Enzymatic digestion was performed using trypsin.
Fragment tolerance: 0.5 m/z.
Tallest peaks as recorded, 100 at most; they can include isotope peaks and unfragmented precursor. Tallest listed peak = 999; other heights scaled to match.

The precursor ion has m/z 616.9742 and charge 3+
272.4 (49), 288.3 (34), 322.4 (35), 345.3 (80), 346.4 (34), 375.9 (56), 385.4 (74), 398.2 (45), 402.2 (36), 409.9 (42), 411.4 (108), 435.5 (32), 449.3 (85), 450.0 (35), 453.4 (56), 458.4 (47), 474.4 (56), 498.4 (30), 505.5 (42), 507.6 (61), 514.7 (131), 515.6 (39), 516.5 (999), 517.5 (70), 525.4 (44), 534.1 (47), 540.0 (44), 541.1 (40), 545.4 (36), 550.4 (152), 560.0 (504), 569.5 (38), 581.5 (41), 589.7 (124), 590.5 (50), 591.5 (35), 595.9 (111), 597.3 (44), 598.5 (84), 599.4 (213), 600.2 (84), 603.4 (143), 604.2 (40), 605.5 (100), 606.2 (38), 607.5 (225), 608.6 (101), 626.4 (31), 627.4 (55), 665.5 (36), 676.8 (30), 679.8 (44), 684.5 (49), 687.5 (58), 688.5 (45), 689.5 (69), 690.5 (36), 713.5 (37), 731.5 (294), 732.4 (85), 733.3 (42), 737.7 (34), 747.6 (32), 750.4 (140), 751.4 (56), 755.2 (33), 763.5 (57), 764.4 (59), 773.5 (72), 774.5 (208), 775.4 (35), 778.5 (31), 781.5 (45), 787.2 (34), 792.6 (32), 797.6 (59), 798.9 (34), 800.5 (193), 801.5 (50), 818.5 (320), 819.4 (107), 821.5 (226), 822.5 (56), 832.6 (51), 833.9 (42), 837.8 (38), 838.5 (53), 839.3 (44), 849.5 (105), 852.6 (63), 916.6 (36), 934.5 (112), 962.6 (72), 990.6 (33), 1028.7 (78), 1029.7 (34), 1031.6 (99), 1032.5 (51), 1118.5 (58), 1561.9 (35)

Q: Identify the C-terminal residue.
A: Arginine (R).

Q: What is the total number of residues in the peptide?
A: Number of residues: 16.

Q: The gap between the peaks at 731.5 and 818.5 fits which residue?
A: The gap amounts to 87.0; the matching residue is serine (S) at residue mass 87.0.

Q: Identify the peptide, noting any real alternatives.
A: M(ox)EVELLSPIAM(ox)EEGLR
Match confidence: high

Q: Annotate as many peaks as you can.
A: [(288.3, "y(2)"), (345.3, "y(3)"), (411.4, "y(7)++"), (449.3, "b(8)-H2O++"), (458.4, "b(8)++"), (474.4, "y(4)"), (514.7, "b(9)++"), (516.5, "y(9)++"), (550.4, "b(10)++"), (560.0, "y(10)++"), (603.4, "y(5)"), (604.2, "y(5) iso1"), (607.5, "y(11)-H2O++"), (731.5, "b(6)"), (750.4, "y(6)"), (751.4, "y(6) iso1"), (781.5, "b(14)++"), (787.2, "y(14)++"), (800.5, "b(7)-H2O"), (801.5, "b(7)-H2O iso1"), (818.5, "b(7)"), (819.4, "b(7) iso1"), (821.5, "y(7)"), (822.5, "y(7) iso1"), (934.5, "y(8)"), (1028.7, "b(9)"), (1029.7, "b(9) iso1"), (1031.6, "y(9)"), (1032.5, "y(9) iso1"), (1118.5, "y(10)"), (1561.9, "b(14)")]

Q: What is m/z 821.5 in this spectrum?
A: Identity of m/z 821.5: y(7) - the last 7 residues (AMEEGLR), charge 1+.

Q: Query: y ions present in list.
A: y2, y3, y4, y5, y6, y7, y8, y9, y10 and y14.